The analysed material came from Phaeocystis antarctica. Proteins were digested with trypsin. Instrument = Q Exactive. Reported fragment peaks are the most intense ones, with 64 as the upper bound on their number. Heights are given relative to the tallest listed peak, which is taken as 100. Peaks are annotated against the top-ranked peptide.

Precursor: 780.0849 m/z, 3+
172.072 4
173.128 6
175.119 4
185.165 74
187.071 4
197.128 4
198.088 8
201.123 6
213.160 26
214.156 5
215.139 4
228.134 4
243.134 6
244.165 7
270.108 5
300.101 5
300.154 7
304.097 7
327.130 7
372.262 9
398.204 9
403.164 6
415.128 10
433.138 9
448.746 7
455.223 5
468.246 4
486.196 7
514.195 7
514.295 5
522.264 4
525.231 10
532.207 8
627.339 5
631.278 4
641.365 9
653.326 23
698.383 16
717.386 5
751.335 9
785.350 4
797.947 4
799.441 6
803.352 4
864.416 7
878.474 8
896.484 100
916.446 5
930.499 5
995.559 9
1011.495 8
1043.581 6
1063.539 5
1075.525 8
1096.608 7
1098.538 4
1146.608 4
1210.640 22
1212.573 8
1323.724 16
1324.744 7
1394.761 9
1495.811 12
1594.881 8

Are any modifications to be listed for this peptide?
No, none.

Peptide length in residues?
Residues: 23.

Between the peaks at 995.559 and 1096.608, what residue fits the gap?
With a residue mass of 101.048, threonine (T) matches the gap of 101.049.

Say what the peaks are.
{"173.128": "int VT-CO", "185.165": "a2", "187.071": "int EG", "197.128": "int VP", "201.123": "int VT", "213.160": "b2", "215.139": "int IE-CO", "228.134": "int IN", "243.134": "int IE", "244.165": "y2", "270.108": "int PGD", "300.154": "int IEG", "304.097": "int GMD", "327.130": "int GPGD", "372.262": "y3", "398.204": "int PGDK", "403.164": "int GMDV", "433.138": "int EGMD", "448.746": "y9(2+)", "525.231": "int PTGPGD", "641.365": "y6", "698.383": "y7", "797.947": "y16(2+)", "799.441": "y8", "878.474": "y9-H2O", "896.484": "y9", "995.559": "y10", "1063.539": "y21(2+)", "1096.608": "y11", "1210.640": "y12", "1323.724": "y13", "1394.761": "y14", "1495.811": "y15", "1594.881": "y16"}

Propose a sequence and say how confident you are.
VIEGMDVVTAINTVPTGPGDKPK
Estimated confidence: high
Other contenders: none close